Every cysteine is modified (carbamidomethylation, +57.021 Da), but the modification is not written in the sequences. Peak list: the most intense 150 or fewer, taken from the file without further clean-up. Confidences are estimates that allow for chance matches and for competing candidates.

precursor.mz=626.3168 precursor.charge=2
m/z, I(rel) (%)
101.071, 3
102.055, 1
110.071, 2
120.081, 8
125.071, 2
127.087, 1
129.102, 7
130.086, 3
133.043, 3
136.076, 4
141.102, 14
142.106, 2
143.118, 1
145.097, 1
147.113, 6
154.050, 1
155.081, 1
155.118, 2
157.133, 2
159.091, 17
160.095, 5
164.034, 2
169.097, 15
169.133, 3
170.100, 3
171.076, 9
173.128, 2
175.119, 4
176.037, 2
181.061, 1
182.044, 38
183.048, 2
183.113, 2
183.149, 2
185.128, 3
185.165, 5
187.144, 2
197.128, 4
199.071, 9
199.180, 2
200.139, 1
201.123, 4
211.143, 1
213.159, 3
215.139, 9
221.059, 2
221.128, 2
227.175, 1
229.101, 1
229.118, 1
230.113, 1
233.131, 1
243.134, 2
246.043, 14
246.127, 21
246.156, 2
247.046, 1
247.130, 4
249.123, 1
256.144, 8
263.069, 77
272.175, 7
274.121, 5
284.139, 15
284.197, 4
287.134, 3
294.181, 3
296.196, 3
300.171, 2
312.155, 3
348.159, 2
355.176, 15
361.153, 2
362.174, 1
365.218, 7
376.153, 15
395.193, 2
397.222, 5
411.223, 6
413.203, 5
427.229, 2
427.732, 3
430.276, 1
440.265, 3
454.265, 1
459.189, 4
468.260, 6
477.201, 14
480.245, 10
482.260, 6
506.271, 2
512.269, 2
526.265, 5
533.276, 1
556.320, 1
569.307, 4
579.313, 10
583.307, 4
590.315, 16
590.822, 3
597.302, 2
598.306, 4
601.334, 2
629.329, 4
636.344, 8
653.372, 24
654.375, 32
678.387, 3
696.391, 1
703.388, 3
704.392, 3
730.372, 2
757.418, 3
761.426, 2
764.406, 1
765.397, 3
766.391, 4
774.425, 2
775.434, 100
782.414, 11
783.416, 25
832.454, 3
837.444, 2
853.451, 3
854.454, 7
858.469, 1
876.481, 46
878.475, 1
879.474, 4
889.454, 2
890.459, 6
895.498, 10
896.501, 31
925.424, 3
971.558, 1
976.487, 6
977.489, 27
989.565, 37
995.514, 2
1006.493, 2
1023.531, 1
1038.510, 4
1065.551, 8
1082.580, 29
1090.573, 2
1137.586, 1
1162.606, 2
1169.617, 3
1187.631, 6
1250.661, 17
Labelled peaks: 147.113 [y1], 294.181 [y2], 365.218 [y3], 480.245 [y4], 579.313 [y5], 678.387 [y6], 775.434 [y7], 876.481 [y8], 989.565 [y9], 263.069 [b2], 376.153 [b3], 477.201 [b4], 129.102 [y1-H2O], 130.086 [y1-NH3], 757.418 [y7-H2O], 858.469 [y8-H2O], 971.558 [y9-H2O], 199.071 [b2-CH4SO], 312.155 [b3-CH4SO], 413.203 [b4-CH4SO], 459.189 [b4-H2O], 348.159 [a3], 296.196 [int. PVV], 362.174 [int. M[+15.9949]IT], 411.223 [int. PVVD], 482.260 [int. PVVDA], 629.329 [int. PVVDAF], 120.081 [F immonium]
Top hit: DM[+15.9949]ITPVVDAFK, near certain, 99%
Formula: C56H90N12O18S; Mass error: -2.1 ppm; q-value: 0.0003; Precursor neutral mass: 1250.619 Da; Order not shown by the fragments: D1-M2

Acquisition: Material from Nicotiana benthamiana was analysed. Conditions of this sample: material: leaf nuclear fractions and isolated Cajal bodies; extract: fluorescence-activated sorted nuclei and particles, crosslink reversed; method: label-free, Orbitrap Exploris 480, top20 HCD; pooled peak list. Protein digestion was performed with trypsin. The peak lists were processed by MaxQuant, which moves fragments of known charge to their 1+ m/z.